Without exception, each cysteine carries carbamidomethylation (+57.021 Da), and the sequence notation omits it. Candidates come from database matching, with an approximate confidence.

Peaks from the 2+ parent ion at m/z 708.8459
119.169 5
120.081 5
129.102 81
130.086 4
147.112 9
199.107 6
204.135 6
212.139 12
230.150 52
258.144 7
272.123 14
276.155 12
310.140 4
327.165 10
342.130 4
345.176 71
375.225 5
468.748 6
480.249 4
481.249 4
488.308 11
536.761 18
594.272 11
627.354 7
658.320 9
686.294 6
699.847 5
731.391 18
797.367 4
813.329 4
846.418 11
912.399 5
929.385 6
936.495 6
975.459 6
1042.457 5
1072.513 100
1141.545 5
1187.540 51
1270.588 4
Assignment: TKDPEDGADLVEK
Certainty: high
Alternative assignments: -
Modified residues: none
Monoisotopic mass: 1415.6780 Da
Mass error: -0.5 ppm
Matched intensity: 87%
Bonds covered: 10 of 12
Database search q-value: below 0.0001
Labelled peaks: 147.11 y1, 276.16 y2, 375.23 y3, 488.31 y4, 731.39 y7, 846.42 y8, 975.46 y9, 1072.51 y10, 536.76 y10++, 1187.54 y11, 594.27 y11++, 658.32 y12++, 230.15 b2, 345.18 b3, 686.29 b6, 929.39 b9, 1042.46 b10, 1141.55 b11, 1270.59 b12, 129.10 y1-H2O, 130.09 y1-NH3, 258.14 y2-H2O, 212.14 b2-H2O, 327.17 b3-H2O, 699.85 precursor-H2O++, 342.13 internal DPE

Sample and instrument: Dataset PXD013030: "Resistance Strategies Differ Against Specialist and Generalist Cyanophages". Experimental condition: organism: Synechococcus; treatment: uninfected. Protein cleavage by trypsin. Spectra were recorded on Q Exactive using HCD fragmentation.